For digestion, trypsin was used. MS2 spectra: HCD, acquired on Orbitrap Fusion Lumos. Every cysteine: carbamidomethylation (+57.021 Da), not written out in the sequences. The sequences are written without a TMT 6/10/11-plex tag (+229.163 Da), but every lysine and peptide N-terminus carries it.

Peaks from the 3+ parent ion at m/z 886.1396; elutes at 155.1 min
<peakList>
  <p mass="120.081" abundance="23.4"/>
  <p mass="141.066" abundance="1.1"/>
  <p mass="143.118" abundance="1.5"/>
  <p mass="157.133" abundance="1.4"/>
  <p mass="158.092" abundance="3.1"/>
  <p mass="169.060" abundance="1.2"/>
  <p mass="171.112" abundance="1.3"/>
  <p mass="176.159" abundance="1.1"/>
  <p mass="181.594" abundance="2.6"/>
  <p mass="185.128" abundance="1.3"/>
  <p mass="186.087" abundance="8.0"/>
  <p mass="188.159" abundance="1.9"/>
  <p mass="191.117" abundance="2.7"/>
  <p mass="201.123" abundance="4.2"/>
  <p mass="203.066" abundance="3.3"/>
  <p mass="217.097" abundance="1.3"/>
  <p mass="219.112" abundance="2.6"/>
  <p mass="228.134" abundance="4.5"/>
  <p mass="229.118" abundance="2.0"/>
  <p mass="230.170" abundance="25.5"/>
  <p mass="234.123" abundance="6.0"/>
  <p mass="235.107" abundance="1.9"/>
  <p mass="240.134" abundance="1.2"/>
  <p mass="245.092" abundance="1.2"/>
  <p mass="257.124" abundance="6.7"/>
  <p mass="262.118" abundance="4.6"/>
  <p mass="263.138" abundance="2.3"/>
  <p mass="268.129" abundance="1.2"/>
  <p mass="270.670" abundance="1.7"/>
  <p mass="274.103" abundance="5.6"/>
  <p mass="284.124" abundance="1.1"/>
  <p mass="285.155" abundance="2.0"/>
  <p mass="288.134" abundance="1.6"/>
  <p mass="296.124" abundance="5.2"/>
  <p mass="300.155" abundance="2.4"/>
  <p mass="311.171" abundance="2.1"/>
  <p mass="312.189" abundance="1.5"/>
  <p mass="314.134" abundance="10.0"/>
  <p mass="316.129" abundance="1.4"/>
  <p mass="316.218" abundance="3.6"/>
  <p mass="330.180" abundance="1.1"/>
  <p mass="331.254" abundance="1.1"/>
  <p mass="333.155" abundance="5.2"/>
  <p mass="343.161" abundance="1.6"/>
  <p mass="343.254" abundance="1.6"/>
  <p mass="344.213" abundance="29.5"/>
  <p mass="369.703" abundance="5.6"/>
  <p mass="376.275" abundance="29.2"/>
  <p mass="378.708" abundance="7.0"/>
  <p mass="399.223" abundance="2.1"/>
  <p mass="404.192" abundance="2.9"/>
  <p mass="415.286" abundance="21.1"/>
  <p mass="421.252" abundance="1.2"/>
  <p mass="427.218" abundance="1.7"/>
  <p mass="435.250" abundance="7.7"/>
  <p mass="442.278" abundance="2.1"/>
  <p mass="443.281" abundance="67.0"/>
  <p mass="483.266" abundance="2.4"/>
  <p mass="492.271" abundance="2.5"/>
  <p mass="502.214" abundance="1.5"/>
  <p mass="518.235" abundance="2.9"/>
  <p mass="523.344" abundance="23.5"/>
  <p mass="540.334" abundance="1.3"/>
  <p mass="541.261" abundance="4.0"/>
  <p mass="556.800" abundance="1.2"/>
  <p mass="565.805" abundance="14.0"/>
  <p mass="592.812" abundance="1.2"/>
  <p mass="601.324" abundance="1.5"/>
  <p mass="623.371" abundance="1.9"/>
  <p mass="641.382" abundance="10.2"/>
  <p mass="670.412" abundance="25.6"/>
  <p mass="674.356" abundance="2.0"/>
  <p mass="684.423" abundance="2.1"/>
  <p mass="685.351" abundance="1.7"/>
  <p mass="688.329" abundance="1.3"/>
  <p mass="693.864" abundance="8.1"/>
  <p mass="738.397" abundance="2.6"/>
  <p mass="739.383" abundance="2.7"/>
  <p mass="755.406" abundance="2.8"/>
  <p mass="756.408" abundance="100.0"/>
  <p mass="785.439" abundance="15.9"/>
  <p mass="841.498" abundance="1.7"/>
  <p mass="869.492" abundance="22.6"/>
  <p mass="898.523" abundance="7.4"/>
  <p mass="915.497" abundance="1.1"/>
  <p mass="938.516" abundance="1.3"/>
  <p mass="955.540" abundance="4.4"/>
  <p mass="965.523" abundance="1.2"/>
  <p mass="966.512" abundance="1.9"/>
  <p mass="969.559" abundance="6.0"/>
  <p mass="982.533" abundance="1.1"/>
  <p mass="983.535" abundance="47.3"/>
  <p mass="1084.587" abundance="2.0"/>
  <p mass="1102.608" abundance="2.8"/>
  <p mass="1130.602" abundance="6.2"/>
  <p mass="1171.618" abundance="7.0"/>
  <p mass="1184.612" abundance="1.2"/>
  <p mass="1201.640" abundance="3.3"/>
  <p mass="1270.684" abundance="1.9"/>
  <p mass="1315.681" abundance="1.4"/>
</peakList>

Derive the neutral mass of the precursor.
2655.397 Da, found by subtracting 1.00728 from the m/z and multiplying the difference by 3.

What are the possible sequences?
NVPTDINFANAVSDALDFFK [confident, 99%]

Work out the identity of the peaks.
120.081: imm. F, 143.118: internal-AV-CO, 157.133: internal-AL-CO, 158.092: internal-AN-CO, 171.112: internal-AV, 185.128: internal-AL, 186.087: internal-AN, 191.117: internal-FA-CO, 201.123: internal-DI-CO, 203.066: internal-SD, 219.112: internal-FA, 228.134: internal-IN, 229.118: internal-DI, 230.170: tag ion, 234.123: internal-NF-CO, 257.124: internal-ANA, 262.118: internal-NF, 274.103: internal-SDA, 285.155: internal-NAV, 296.124: internal-PTD-H2O, 300.155: internal-DAL, 314.134: internal-PTD, 316.218: a1, 333.155: internal-NFA, 343.161: internal-DIN, 344.213: b1, 376.275: y1, 404.192: internal-FANA, 415.286: a2, 427.218: internal-PTDI, 443.281: b2, 523.344: y2, 540.334: b3, 541.261: internal-PTDIN, 623.371: b4-H2O, 641.382: b4, 670.412: y3, 688.329: internal-PTDINF, 738.397: b5-H2O, 739.383: b5-NH3, 756.408: b5, 785.439: y4, 841.498: a6, 869.492: b6, 898.523: y5, 955.540: a7, 965.523: b7-H2O, 966.512: b7-NH3, 969.559: y6, 983.535: b7, 1084.587: y7, 1102.608: a8, 1130.602: b8, 1171.618: y8, 1184.612: b9-NH3, 1201.640: b9, 1270.684: y9, 1315.681: b10

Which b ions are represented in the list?
b1, b2, b3, b4, b5, b6, b7, b8, b9 and b10.

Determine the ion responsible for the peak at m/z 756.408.
Assignment for m/z 756.408: b5, i.e. the first 5 residues (NVPTD), charge 1+.

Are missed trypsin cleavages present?
None present.

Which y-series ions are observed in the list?
y1, y2, y3, y4, y5, y6, y7, y8 and y9.